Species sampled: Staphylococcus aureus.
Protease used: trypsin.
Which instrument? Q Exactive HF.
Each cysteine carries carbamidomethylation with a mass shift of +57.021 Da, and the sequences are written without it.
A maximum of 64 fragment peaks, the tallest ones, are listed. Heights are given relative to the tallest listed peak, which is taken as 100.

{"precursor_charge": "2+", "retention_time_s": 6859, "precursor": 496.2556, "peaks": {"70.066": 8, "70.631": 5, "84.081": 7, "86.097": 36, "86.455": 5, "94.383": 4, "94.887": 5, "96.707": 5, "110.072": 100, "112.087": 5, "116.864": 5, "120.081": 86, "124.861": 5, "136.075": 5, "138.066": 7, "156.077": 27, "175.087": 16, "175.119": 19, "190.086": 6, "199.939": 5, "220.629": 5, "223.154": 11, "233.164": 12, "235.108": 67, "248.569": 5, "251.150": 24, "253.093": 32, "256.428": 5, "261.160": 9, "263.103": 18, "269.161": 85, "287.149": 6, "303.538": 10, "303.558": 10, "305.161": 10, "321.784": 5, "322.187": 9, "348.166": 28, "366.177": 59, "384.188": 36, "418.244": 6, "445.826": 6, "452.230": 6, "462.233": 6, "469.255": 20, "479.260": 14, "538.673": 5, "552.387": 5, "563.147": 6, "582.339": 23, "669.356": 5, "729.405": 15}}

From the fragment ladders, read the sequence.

Neutral mass 990.497 Da (precursor m/z 496.2556, 2+).

y ladder as read from the C-terminus, with water plus a proton (19.018) as the base:
y1 175.119: +156.101 = R
y2 322.187: +147.068 = F
y3 469.255: +147.068 = F
y4 582.339: +113.084 = L/I
y5 729.405: +147.066 = F
Last y ion to whole peptide (MH+): 262.10 = a gap that may be D + F, or M + M (this step gives no order)

That gives {262.10}FLFFR; these steps do not settle the rest. L = Leu or Ile.

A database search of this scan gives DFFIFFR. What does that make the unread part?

262.10 Da is DF, whose residues add up to 262.095.
Total: 990.496 Da calculated, 990.497 Da from the precursor.

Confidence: 0.99
Interpreted peaks: {"120.081": "Imm-F", "235.108": "a2", "86.097": "Imm-L/I", "582.339": "y4", "469.255": "y3", "175.119": "y1", "263.103": "b2", "729.405": "y5", "305.161": "y2-17", "322.187": "y2", "452.230": "y3-17", "112.087": "Imm-R-17"}